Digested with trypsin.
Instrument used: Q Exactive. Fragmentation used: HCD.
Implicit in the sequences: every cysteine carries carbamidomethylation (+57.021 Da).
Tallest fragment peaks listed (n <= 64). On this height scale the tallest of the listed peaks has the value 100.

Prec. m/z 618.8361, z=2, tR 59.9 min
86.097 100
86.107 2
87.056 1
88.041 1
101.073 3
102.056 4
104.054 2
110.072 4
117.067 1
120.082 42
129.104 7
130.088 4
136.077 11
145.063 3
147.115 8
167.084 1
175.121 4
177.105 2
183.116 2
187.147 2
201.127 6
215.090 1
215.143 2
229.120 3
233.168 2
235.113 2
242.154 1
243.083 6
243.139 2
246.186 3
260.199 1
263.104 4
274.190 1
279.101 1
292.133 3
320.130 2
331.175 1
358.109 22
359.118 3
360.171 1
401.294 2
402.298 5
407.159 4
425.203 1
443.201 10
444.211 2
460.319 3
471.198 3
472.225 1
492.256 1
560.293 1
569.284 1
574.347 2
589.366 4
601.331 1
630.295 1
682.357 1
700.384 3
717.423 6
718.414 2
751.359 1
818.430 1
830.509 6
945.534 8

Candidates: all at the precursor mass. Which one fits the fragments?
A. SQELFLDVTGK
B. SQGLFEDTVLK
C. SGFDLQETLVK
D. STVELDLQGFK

SGFDLQETLVK, labeled C.

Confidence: 0.99
Ion assignments: 86.10 -> immonium L/I, 120.08 -> immonium F, 945.53 -> y8, 147.12 -> y1, 129.10 -> y1-H2O, 717.42 -> y6, 201.13 -> int(DL-CO), 830.51 -> y7, 102.06 -> immonium E, 263.10 -> int(FD), 130.09 -> y1-NH3, 589.37 -> y5, 407.16 -> b4, 229.12 -> int(DL), 292.13 -> b3, 145.06 -> b2, 246.19 -> y2, 460.32 -> y4, 101.07 -> immonium Q, 187.15 -> int(TL-CO), 320.13 -> int(GFD), 215.14 -> int(TL), 235.11 -> int(FD-CO), 88.04 -> immonium D, 117.07 -> a2, 630.30 -> b6-H2O, 242.15 -> int(LQ)